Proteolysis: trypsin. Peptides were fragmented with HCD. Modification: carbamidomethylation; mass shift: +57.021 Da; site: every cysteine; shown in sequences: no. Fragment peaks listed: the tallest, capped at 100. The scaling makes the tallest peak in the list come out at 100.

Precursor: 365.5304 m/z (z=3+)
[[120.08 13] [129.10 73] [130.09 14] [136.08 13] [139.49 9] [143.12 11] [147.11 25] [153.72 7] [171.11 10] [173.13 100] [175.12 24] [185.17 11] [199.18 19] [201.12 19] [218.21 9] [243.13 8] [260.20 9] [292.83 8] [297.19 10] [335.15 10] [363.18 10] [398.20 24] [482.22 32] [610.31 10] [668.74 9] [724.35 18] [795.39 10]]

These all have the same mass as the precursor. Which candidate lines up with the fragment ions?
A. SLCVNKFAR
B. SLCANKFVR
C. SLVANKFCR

C. Matches among the b and y ions: 2 for A, 2 for B and 8 for C.

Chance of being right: 0.99
Fragment ions:
120.08 → immonium F
143.12 → int VA-CO
171.11 → int VA
173.13 → a2
175.12 → y1
201.12 → b2
335.15 → y2
398.20 → y6^2
482.22 → y3
610.31 → y4
724.35 → y5
795.39 → y6